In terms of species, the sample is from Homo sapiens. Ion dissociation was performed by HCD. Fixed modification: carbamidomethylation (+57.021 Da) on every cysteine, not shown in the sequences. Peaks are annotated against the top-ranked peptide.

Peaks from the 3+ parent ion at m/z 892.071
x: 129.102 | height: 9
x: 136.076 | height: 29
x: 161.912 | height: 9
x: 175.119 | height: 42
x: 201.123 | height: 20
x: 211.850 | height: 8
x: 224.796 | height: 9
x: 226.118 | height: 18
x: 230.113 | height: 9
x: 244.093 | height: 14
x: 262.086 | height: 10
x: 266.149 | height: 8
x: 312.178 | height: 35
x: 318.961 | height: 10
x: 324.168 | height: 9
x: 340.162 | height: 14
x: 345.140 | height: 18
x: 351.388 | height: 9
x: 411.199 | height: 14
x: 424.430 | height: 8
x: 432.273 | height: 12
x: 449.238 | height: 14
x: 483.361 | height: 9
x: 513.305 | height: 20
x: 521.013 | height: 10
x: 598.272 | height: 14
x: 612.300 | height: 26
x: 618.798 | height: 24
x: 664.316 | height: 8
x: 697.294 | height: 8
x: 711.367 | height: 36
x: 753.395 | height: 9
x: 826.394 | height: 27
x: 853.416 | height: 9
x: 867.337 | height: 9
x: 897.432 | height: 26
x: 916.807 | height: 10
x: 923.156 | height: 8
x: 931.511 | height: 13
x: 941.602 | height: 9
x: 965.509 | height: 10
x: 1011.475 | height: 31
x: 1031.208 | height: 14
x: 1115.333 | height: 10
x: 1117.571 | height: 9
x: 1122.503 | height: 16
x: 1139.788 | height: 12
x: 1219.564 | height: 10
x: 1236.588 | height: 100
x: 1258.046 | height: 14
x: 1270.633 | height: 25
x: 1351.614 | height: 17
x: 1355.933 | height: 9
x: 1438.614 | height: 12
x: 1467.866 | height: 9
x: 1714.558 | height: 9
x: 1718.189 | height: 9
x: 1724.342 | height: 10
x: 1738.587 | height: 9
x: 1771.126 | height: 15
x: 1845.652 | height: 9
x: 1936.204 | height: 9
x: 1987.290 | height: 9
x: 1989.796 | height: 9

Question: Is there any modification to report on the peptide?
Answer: Yes, report oxidation on M8.

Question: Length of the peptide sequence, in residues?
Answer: The peptide has 23 residues.

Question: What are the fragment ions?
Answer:
* 175.12 = y1
* 312.18 = y2
* 449.24 = y3
* 612.30 = y4
* 711.37 = y5
* 826.39 = y6
* 897.43 = y7
* 1011.48 = y8
* 1236.59 = y10
* 618.80 = y10²⁺
* 1351.61 = y11
* 201.12 = b2
* 1438.61 = b13
* 1122.50 = y9-NH3
* 1219.56 = y10-NH3
* 226.12 = internal PQ
* 230.11 = internal TQ
* 244.09 = internal QD
* 262.09 = internal NM[Oxidation]
* 340.16 = internal PQN
* 345.14 = internal TQD
* 411.20 = internal PQNA
* 136.08 = imm(Y)

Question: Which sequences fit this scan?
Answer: LSTQDFNM[Oxidation]AADIDPQNADVYHHR
How sure: near certain

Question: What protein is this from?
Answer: Mitochondrial import receptor subunit TOM70 (TOMM70, O94826), residues 385 to 407.